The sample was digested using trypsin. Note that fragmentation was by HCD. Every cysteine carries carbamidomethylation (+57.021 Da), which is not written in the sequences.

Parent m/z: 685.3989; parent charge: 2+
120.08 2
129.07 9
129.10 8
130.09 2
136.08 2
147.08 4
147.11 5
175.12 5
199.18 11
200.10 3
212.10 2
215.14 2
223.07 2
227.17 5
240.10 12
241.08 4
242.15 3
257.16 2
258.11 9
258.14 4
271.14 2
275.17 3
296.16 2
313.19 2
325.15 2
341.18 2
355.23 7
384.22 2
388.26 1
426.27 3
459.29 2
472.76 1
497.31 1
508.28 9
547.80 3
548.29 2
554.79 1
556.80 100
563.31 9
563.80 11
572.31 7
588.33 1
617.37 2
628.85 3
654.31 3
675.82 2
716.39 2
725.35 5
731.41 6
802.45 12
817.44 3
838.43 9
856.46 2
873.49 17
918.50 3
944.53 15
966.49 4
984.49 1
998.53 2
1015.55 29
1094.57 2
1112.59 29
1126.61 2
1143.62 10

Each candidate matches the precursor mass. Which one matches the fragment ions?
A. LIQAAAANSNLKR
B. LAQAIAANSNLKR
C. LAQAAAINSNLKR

A
Number of matched b and y ions: 15 for A, 9 for B and 6 for C.

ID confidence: very strong, 99%
Peak annotations: 175.12 y1, 617.37 y5, 731.41 y6, 802.45 y7, 873.49 y8, 944.53 y9, 472.76 y9++, 1015.55 y10, 1143.62 y11, 572.31 y11++, 628.85 y12++, 227.17 b2, 355.23 b3, 426.27 b4, 497.31 b5, 856.46 y8-NH3, 998.53 y10-NH3, 563.31 y11-H2O++, 563.80 y11-NH3++, 199.18 a2, 271.14 int QAA, 313.19 int IQA, 384.22 int IQAA
Probably co-isolated: EQPPTTQEAIQK, 2+, precursor 685.35. Ions: 147.11 y1, 258.11 b2, 275.17 y2, 388.26 y3, 459.29 y4, 588.33 y5, 654.31 b6, 716.39 y6, 817.44 y7, 1112.59 y10